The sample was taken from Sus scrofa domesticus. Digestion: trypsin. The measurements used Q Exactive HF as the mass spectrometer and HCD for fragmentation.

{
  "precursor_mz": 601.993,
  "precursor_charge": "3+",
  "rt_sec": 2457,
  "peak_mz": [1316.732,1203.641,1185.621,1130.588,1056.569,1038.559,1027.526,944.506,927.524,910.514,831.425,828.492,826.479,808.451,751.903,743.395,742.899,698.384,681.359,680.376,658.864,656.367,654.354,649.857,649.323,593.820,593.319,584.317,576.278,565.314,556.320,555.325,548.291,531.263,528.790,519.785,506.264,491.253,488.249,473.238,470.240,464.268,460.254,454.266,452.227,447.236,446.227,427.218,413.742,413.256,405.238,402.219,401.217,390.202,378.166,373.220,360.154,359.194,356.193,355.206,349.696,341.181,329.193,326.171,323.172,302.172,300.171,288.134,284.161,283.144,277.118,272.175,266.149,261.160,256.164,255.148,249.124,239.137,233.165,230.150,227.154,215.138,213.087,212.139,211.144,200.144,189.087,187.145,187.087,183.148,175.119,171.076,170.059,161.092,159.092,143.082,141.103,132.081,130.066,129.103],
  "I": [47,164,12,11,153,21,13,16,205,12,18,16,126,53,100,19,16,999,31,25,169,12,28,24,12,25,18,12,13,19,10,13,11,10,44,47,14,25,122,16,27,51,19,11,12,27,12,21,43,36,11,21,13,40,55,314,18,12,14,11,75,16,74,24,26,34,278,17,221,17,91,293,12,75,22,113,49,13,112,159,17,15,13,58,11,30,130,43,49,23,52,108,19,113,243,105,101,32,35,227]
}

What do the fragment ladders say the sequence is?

The precursor ion at m/z 601.993 carries charge 3+, so its neutral mass is 1802.957 Da.

y ions read from the C-terminal end; the starting point is water plus a proton (19.018):
y1 175.119: +156.101 = R
y2 272.175: +97.056 = P
y3 373.220: +101.045 = T
y 698.384: +325.164 = an unassigned stretch
y 826.479: +128.095 = K
y 927.524: +101.045 = T
y 1056.569: +129.045 = E
Going from the last y ion to the whole peptide (MH+): 747.40 = an unassigned stretch

b fragments, read from the N-terminus, starting with one proton (1.007):
b2 189.087: +188.080 = a gap that may be G + M, or S + T (this step gives no order)
b3 302.172: +113.085 = L/I
b4 488.249: +186.077 = W
b 1203.641: +715.392 = an unassigned stretch
b 1316.732: +113.091 = L/I

From b 488.249, y 1056.569 and the neutral mass: 260.15 = a gap that may be F + L/I (this step gives no order)
From b 1203.641, y 698.384 and the neutral mass: 97.05 = P
From b 1316.732, y 373.220 and the neutral mass: 115.02 = D

These steps get as far as (188.080 Da)LW(260.15 Da)ETKPLDTPR, leaving the gaps open. Mass does not tell L from I, so L stands for either.

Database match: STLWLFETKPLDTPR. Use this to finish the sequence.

188.080: ST, 188.080 by calculation
260.15: LF, 260.152 by calculation
Whole peptide: calculated 1802.957 Da, measured 1802.957.

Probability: 99%
Peak annotations:
159.092  W immonium
161.092  a2
171.076  b2-H2O
175.119  y1
183.148  int. PL-CO
187.145  int. TL-CO
189.087  b2
211.144  int. PL
212.139  int. TK-H2O
215.138  int. TL
230.150  int. TK
233.165  int. LF-CO
249.124  int. FE-CO
255.148  y2-NH3
261.160  int. LF
272.175  y2
277.118  int. FE
284.161  b3-H2O
300.171  int. LW
302.172  b3
326.171  int. PLD
341.181  y6-NH3++
349.696  y6++
355.206  y3-H2O
356.193  y3-NH3
359.194  int. ETK
360.154  int. FET-H2O
373.220  y3
378.166  int. FET
390.202  int. LFE
401.217  int. TLW
413.256  int. LWL
413.742  y7++
427.218  int. PLDT
447.236  int. WLF
454.266  int. KPLD
460.254  a4
464.268  y8++
470.240  b4-H2O
488.249  b4
491.253  int. LFET
506.264  int. FETK
519.785  y9-H2O++
528.790  y9++
576.278  int. WLFE
593.319  b10-H2O++
593.820  b10-NH3++
649.857  b11-H2O++
658.864  b11++
680.376  y6-H2O
681.359  y6-NH3
698.384  y6
742.899  y12-H2O++
743.395  y12-NH3++
751.903  y12++
808.451  y13++
826.479  y7
910.514  y8-NH3
927.524  y8
1038.559  y9-H2O
1056.569  y9
1185.621  b10-H2O
1203.641  b10
1316.732  b11